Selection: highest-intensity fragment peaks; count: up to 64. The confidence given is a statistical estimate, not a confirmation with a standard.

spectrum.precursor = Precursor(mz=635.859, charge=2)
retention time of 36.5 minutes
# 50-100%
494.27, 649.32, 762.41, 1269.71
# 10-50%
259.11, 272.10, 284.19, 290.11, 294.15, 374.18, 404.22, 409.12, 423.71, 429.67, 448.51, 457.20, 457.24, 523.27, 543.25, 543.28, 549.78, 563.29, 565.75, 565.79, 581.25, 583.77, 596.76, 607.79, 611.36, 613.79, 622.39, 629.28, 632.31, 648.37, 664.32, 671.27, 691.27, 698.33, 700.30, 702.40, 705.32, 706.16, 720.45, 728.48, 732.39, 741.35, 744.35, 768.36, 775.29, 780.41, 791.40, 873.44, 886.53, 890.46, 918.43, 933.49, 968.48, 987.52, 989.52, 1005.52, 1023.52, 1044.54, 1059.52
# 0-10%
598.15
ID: LIGPQLSASQTR
ID confidence: 0.99
PTMs: none
Formula: C54H95N17O18
Theoretical neutral mass: 1269.7041 Da
Bonds covered: 6 of 11
Order not fixed by the main ion series: S7-S9, Q10-R12
Peaks accounted for: b3 284.19; y3 404.22; y9++ 494.27; b6 622.39; y6 649.32; y7 762.41; y8-NH3 873.44; y8 890.46; y9 987.52; y10 1044.54

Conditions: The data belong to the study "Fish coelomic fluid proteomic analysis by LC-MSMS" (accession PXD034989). Protease used: trypsin. Measured on timsTOF Pro.